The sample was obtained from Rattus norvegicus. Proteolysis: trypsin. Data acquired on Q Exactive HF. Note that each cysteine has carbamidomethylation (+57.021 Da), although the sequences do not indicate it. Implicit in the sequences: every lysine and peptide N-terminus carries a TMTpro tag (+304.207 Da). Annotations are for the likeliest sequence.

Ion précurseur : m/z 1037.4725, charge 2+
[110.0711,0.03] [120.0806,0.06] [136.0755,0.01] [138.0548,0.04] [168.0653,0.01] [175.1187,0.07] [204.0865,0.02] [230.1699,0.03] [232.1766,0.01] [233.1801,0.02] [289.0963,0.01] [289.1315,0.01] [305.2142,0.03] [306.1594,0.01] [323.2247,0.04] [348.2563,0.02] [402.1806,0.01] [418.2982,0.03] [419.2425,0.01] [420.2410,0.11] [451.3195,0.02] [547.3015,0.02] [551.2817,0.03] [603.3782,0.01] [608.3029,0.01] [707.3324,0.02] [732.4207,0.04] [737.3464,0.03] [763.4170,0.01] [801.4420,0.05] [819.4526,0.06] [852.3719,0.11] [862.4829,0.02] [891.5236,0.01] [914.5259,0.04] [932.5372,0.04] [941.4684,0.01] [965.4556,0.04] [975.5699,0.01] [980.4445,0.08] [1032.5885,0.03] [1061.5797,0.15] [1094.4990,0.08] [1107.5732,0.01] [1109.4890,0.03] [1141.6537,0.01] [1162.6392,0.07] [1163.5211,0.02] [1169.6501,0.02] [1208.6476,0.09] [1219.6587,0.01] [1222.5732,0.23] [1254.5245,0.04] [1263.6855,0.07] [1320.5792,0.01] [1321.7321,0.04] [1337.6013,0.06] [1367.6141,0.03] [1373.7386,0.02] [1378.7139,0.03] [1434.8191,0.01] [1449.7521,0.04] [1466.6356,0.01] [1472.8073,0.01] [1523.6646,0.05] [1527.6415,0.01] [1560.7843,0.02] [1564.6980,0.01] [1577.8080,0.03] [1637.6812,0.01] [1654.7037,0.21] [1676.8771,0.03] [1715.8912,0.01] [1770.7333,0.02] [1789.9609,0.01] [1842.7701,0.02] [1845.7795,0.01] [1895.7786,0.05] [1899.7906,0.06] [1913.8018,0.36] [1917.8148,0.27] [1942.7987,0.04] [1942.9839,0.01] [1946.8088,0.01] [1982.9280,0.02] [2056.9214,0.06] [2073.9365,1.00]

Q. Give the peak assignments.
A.
m/z 2073.94: precursor+
m/z 1222.57: y9+
m/z 1654.70: y13+
m/z 852.37: b5+
m/z 420.24: b1+
m/z 1094.50: b7+
m/z 980.44: y7+
m/z 175.12: y1+
m/z 1337.60: y10+
m/z 1523.66: y12+
m/z 965.46: b6+
m/z 1254.52: b8+
m/z 305.21: intact tag
m/z 1109.49: y8+
m/z 1367.61: b9+
m/z 737.35: b4+
m/z 551.28: b2+
m/z 707.33: y5+
m/z 547.30: y4+
m/z 1466.64: y11+
m/z 1320.58: y10-NH3+
m/z 306.16: y2+
m/z 1527.64: b10+
m/z 289.13: y2-NH3+
m/z 608.30: b3+
m/z 1637.68: b11-H2O+
m/z 402.18: LCQ internal
m/z 419.24: y3+

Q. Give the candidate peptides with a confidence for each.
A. DMGEDLECLCQIMR (0.99)